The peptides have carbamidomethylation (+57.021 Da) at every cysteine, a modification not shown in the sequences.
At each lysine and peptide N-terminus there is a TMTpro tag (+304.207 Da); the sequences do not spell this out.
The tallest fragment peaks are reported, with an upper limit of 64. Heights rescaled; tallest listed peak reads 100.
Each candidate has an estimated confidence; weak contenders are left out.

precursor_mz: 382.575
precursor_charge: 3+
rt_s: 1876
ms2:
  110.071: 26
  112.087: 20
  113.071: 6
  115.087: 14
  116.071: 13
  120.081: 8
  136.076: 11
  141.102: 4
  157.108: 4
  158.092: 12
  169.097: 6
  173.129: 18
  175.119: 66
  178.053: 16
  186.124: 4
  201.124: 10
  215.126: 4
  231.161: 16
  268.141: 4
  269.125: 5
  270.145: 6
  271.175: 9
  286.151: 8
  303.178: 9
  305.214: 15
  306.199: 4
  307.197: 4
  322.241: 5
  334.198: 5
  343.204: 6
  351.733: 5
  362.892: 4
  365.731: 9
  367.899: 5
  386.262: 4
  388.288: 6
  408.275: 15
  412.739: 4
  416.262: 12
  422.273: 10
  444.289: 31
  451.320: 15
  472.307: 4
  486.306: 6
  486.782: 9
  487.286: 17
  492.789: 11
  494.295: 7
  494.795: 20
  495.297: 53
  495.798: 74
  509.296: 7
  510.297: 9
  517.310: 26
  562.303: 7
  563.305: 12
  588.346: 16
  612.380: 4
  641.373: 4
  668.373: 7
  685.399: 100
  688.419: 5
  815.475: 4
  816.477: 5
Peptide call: RPATLQR
Confidence in the match: 99%
Molecular formula: C43[13C]7H89N15[15N]2O13 | Monoisotopic mass: 1144.7001 Da | Backbone bonds with an ion: 6 of 6 | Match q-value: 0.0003 | Observed mass: 1144.703 Da
Annotation: immonium R-17 (112.087), y1-18 (157.108), y1-17 (158.092), y1 (175.119), b1^2 (231.161), internal-PAT (270.145), b2-17^2 (271.175), y2-17 (286.151), y2 (303.178), cleaved tag (305.214), b3-18^2 (306.199), y6-18^2 (334.198), y6^2 (343.204), b4^2 (365.731), y3 (416.262), b5^2 (422.273), b6^2 (486.306), y4 (517.310), y5 (588.346), b3-17 (612.380), y6-17 (668.373), y6 (685.399)

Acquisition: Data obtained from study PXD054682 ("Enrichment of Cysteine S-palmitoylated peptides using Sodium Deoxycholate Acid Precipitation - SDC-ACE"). Organisms in this study: Acyrthosiphon pisum and Mus musculus. Sample conditions: material: tissue membrane protein fraction (pooled TMT mix of six tissues); tmt channels: kidney, heart, brain, liver, brown adipose tissue, white adipose tissue (2 replicates each), tissue mixture; extract: SDC-ACE enriched de-palmitoylated peptides; method: TMTpro labelling, high pH RP fractionation, Orbitrap Exploris 480, HCD; fraction: high pH fraction 05. Enzyme used for proteolysis: trypsin. Peptide fragmentation: HCD.